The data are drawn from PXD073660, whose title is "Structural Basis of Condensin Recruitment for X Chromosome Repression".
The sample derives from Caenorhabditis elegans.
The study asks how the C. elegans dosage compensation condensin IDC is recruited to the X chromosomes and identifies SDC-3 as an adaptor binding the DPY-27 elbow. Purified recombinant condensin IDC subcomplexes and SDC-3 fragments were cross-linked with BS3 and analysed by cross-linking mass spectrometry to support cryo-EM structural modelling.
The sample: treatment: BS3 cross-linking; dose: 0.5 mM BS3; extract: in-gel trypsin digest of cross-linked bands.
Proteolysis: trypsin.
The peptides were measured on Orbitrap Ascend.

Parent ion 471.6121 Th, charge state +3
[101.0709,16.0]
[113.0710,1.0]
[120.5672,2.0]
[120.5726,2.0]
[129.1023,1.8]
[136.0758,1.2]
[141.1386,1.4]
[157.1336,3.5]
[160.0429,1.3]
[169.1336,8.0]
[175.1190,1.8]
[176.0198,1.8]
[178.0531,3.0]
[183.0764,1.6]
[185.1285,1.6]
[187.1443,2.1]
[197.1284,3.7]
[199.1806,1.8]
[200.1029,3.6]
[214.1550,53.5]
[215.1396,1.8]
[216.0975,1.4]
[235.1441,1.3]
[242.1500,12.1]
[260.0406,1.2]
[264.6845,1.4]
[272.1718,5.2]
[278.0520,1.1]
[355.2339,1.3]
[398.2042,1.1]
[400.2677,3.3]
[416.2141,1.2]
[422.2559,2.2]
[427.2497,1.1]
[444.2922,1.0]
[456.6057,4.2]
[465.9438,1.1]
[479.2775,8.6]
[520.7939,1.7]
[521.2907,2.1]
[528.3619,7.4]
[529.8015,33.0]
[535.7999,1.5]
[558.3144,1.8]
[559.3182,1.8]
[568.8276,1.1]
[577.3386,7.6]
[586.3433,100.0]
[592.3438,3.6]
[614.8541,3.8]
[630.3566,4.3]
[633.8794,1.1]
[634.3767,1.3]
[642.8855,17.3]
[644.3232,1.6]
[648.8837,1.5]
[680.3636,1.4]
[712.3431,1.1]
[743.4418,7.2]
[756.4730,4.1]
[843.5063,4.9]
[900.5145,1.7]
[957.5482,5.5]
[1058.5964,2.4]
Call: [+57.0215]-ALLTNSLDKKPR - 0.80
Explained peaks:
y1 175.1190
y2 272.1718
y3 400.2677
y4 528.3619
y4++ 264.6845
y6 756.4730
y7 843.5063
y7++ 422.2559
y8 957.5482
y8++ 479.2775
y9 1058.5964
y9++ 529.8015
y10++ 586.3433
y11++ 642.8855
b2 242.1500
b3 355.2339
y9-H2O++ 520.7939
y9-NH3++ 521.2907
y10-H2O++ 577.3386
y11-H2O++ 633.8794
y11-NH3++ 634.3767
a1 101.0709
a2 214.1550
int LT-CO 187.1443
int LT-H2O 197.1284
int LT 215.1396
int TN 216.0975
int LTNS 416.2141